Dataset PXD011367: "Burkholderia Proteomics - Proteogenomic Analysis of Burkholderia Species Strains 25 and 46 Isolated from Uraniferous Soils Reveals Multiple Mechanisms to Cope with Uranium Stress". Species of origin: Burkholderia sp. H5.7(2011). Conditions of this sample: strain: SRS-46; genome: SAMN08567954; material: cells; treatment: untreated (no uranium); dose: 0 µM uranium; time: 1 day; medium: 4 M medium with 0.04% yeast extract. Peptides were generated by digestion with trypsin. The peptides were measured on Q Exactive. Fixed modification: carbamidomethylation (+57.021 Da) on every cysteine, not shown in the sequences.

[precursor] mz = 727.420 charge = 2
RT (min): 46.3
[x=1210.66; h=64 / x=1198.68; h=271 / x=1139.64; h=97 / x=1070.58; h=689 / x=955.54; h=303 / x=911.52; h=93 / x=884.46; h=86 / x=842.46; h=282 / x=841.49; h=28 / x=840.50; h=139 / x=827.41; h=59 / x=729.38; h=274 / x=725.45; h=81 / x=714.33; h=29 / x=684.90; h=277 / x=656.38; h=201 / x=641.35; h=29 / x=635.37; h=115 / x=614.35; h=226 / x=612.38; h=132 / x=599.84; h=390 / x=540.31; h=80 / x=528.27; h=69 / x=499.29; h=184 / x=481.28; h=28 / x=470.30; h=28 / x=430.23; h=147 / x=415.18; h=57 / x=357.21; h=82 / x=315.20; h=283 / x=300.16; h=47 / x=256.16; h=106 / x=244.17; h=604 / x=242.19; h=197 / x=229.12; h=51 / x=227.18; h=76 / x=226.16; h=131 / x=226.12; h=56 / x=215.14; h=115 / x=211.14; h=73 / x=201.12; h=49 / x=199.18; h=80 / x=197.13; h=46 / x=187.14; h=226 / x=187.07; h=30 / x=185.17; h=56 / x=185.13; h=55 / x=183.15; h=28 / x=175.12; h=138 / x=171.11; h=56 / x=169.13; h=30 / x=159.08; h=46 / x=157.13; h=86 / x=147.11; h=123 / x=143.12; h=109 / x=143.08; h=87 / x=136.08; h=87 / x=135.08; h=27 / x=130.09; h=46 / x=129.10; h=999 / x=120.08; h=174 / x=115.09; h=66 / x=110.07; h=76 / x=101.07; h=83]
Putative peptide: AAIKDLLDAIDAPK (99%)
Modified residues: none
Calculated monoisotopic mass: 1452.8188 Da
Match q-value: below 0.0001
Explained peaks: 129.10 = y1-H2O; 1070.58 = y10; 244.17 = y2; 599.84 = y11++; 955.54 = y9; 315.20 = y3; 842.46 = y8; 729.38 = y7; 1198.68 = y11; 614.35 = y6; 656.38 = y12++; 242.19 = int(IK); 499.29 = b5; 430.23 = y4; 840.50 = b8; 612.38 = b6; 226.16 = y2-H2O; 147.11 = y1; 256.16 = b3; 1139.64 = b11; 911.52 = b9; 143.08 = b2; 157.13 = int(AI-CO); 357.21 = int(IKD); 725.45 = b7; 199.18 = int(LL-CO); 227.18 = int(LL); 115.09 = a2; 1210.66 = b12; 415.18 = int(DAID); 185.13 = int(AI); 229.12 = int(DL); 201.12 = int(DL-CO); 300.16 = int(LDA); 159.08 = int(DA-CO); 130.09 = y1-NH3; 187.07 = int(DA); 481.28 = b5-H2O; 470.30 = int(IKDL)